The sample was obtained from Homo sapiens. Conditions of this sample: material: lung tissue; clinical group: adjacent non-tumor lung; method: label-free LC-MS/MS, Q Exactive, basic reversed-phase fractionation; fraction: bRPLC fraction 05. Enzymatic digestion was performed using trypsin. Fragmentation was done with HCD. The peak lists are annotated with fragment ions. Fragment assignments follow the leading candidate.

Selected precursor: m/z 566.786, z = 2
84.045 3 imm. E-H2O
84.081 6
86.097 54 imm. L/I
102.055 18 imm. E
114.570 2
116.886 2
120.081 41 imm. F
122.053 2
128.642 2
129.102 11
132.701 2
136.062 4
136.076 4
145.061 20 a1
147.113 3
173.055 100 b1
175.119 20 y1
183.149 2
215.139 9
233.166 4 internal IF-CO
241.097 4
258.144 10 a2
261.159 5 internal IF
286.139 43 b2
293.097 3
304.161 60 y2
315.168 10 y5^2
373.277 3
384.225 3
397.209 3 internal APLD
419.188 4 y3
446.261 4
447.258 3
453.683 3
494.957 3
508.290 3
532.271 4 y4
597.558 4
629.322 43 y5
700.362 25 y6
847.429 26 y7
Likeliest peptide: (+43.01)-EIFAPLDER
Conf.: 0.99
Calculated monoisotopic mass: 1131.5560 Da
Bonds covered: 8 of 8
Source protein: Syntaxin-binding protein 6 (STXBP6, Q8NFX7)
Residues: 10-18
Taxon: Homo sapiens
Residues whose order the peaks leave open: none